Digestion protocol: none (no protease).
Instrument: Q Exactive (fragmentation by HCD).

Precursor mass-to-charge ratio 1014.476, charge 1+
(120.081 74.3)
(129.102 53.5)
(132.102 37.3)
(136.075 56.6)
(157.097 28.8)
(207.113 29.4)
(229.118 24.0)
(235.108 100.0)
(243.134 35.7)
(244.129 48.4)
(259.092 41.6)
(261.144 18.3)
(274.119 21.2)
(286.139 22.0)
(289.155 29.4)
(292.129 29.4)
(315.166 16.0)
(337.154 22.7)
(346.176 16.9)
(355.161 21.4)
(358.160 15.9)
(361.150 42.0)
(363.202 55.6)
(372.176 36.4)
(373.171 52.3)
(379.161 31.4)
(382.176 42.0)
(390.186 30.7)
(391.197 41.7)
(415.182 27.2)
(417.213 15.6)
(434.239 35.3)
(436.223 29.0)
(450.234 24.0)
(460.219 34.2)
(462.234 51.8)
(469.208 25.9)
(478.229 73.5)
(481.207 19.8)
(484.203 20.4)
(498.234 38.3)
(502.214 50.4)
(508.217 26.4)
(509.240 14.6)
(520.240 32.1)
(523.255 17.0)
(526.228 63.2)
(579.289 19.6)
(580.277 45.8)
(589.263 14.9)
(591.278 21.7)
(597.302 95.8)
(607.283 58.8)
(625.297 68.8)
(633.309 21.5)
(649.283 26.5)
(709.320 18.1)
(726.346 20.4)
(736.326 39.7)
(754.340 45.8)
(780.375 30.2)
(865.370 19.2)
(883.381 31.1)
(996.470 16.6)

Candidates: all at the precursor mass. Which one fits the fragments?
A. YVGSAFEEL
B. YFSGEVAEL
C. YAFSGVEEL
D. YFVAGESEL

The answer is C, YAFSGVEEL.

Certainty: 99%
Interpreted peaks: 132.102 y1 | 261.144 y2 | 390.186 y3 | 633.309 y6 | 780.375 y7 | 235.108 b2 | 382.176 b3 | 469.208 b4 | 526.228 b5 | 625.297 b6 | 754.340 b7 | 883.381 b8 | 243.134 y2-H2O | 372.176 y3-H2O | 508.217 b5-H2O | 607.283 b6-H2O | 736.326 b7-H2O | 865.370 b8-H2O | 207.113 a2 | 498.234 a5 | 597.302 a6 | 726.346 a7 | 996.470 precursor-H2O | 244.129 SGV internal | 274.119 FSG-H2O internal | 286.139 GVE internal | 292.129 FSG internal | 358.160 VEE internal | 373.171 SGVE internal | 391.197 FSGV internal | 415.182 GVEE internal | 120.081 immonium F | 136.075 immonium Y